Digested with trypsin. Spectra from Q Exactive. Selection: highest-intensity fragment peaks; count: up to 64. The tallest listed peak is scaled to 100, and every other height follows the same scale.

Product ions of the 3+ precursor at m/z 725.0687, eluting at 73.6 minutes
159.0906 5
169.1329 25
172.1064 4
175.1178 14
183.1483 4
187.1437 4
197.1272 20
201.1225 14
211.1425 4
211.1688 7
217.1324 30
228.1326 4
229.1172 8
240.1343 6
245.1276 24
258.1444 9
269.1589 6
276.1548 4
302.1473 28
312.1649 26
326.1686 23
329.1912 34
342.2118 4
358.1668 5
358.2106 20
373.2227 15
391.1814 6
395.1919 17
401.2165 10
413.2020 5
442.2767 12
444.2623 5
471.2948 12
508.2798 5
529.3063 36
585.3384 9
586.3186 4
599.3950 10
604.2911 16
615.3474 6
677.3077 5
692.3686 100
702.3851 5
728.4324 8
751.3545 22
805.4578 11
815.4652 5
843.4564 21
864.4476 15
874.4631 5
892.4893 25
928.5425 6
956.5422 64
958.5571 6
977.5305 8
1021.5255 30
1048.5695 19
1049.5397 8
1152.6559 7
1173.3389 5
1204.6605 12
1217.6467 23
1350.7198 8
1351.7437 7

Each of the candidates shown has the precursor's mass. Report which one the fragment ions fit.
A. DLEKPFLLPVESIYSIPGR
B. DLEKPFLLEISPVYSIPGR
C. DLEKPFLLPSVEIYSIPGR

Answer: A
Match counts for b and y ions: 13 for A, 10 for B and 11 for C.

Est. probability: 0.99
Ions assigned: internal-PV-CO = 169.13, y1 = 175.12, internal-LP-CO = 183.15, internal-PV = 197.13, a2 = 201.12, internal-LP = 211.14, internal-PF-CO = 217.13, b2 = 229.12, internal-EK-H2O = 240.13, internal-PF = 245.13, internal-EK = 258.14, y3-NH3 = 312.16, internal-PVE = 326.17, y3 = 329.19, internal-PFL = 358.21, internal-KPF = 373.22, internal-PVES = 413.20, y4 = 442.28, internal-PFLL = 471.29, y5 = 529.31, y6 = 692.37, y7 = 805.46, a7 = 815.47, b7 = 843.46, y8 = 892.49, a8 = 928.54, b8 = 956.54, y9 = 1021.53, b10 = 1152.66, y11 = 1217.65, b12-H2O = 1350.72